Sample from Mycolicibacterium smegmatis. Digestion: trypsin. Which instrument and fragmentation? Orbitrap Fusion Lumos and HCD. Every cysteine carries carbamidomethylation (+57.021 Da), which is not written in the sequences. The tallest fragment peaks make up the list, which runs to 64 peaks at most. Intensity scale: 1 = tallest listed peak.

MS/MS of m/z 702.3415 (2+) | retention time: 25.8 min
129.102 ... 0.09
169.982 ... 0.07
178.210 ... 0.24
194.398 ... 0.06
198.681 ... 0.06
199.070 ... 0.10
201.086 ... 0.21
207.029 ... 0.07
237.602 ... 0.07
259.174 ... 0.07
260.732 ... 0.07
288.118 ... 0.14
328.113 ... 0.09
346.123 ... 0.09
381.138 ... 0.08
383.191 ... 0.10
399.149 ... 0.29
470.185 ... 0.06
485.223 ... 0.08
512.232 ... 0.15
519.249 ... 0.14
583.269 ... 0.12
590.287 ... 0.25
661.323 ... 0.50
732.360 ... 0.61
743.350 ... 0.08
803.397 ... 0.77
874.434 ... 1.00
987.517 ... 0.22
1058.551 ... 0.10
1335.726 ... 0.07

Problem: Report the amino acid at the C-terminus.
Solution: Alanine (A).

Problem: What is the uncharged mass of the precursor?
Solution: Applying (m/z − 1.00728) × 2 yields 1402.668 Da.

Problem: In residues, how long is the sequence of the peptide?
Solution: The peptide is 15 residues long.

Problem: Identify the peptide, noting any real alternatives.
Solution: ESEALAAAAAREGSA
Match confidence: 99%

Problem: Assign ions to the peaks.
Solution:
  199.070 b2-H2O
  201.086 internal-EA
  288.118 internal-SEA
  328.113 b3-H2O
  346.123 b3
  399.149 b4-H2O
  512.232 b5-H2O
  519.249 y5
  583.269 b6-H2O
  590.287 y6
  661.323 y7
  732.360 y8
  743.350 b8
  803.397 y9
  874.434 y10
  987.517 y11
  1058.551 y12

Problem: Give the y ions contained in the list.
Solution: y5, y6, y7, y8, y9, y10, y11 and y12.

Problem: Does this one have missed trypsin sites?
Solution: Missed cleavages: 1; C-terminal to R11.

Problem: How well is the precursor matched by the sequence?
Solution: The error is -0.3 ppm relative to the theoretical m/z of 702.3417.

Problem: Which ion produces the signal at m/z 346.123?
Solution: The ion b3 gives the peak at m/z 346.123; it corresponds to the first 3 residues (ESE), charge 1+.